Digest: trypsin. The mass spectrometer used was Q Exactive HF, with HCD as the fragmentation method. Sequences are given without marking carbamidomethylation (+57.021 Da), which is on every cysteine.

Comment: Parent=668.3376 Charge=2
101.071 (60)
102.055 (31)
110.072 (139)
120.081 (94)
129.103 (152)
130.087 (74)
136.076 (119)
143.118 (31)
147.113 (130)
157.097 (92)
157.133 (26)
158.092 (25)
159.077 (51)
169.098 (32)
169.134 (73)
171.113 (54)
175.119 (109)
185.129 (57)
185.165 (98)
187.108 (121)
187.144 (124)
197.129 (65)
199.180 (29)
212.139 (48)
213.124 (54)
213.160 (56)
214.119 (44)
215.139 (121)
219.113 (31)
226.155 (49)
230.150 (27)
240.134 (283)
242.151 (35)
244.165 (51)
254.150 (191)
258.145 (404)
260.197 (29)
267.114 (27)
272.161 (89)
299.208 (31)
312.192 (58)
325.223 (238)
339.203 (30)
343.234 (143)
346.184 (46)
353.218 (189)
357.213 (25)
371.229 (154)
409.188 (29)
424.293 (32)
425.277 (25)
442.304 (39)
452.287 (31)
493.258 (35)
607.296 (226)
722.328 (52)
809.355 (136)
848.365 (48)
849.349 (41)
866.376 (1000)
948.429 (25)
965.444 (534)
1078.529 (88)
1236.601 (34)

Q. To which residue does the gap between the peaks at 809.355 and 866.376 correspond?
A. It works out to 57.021, which fits glycine (G) (residue mass 57.021).

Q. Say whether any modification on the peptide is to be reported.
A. Modifications to report: none.

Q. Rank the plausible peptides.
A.
1. VGTLVGSDNFGNR (confidence 99%)

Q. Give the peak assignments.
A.
immonium F	120.081
a2	129.103
b2	157.097
y1-17	158.092
internal GT	159.077
y1	175.119
internal LV-28	185.165
internal TL-28	187.144
internal TL-18	197.129
internal LV	213.160
internal TL	215.139
a3	230.150
b3-18	240.134
internal GTL-18	254.150
b3	258.145
internal GTL	272.161
a4	343.234
y3	346.184
b4-18	353.218
internal LVGS	357.213
b4	371.229
b5-18	452.287
y5	607.296
y6	722.328
y7	809.355
y8-18	848.365
y8-17	849.349
y8	866.376
y9	965.444
y10	1078.529
y12	1236.601

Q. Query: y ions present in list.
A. y1, y3, y5, y6, y7, y8, y9, y10 and y12.

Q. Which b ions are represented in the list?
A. b2, b3 and b4.

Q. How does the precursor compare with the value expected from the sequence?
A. The m/z calculates to 668.3362, so the error is +2.1 ppm.